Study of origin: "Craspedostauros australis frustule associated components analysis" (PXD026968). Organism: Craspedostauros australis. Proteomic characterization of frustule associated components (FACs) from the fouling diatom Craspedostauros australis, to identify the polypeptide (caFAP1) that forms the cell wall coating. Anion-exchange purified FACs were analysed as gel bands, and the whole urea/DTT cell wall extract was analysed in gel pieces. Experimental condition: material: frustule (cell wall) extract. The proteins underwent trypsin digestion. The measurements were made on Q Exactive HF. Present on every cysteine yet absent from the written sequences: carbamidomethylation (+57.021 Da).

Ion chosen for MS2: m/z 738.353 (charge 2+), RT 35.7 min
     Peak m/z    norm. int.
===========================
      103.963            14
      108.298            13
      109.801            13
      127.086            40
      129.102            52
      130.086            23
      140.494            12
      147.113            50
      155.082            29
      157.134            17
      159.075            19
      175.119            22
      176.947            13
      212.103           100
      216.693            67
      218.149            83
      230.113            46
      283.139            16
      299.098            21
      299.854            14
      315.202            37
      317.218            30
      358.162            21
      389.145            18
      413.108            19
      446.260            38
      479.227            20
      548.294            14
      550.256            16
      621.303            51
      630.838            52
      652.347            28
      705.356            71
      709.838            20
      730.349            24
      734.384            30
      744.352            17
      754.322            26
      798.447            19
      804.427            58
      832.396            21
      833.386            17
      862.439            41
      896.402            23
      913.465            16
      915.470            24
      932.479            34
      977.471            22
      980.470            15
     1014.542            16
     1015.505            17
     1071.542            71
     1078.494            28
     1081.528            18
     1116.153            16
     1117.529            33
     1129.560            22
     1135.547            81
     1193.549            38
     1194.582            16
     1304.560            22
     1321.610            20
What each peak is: 127.086 a2; 129.102 y1-H2O; 130.086 y1-NH3; 147.113 y1; 155.082 b2; 218.149 y2; 283.139 b3; 317.218 y3; 389.145 int. CVE; 446.260 y4; 705.356 y6; 709.838 y12^2; 754.322 b7-NH3; 804.427 y7; 915.470 y8-NH3; 932.479 y8; 1129.560 y10-CH4SO; 1193.549 y10; 1321.610 y11
Putative IDs:
1. GPQNM(+15.99)QVCVEVAK (99%)
Modified residues: oxidation on M5; Chemical formula: C60H102N18O21S2; Cleavages seen: 10 of 12; Protein match: Clathrin heavy chain (CAUS1442_LOCUS6089, A0A7R9WSL0); Residues the ladder does not order: N4-M5, C8-V9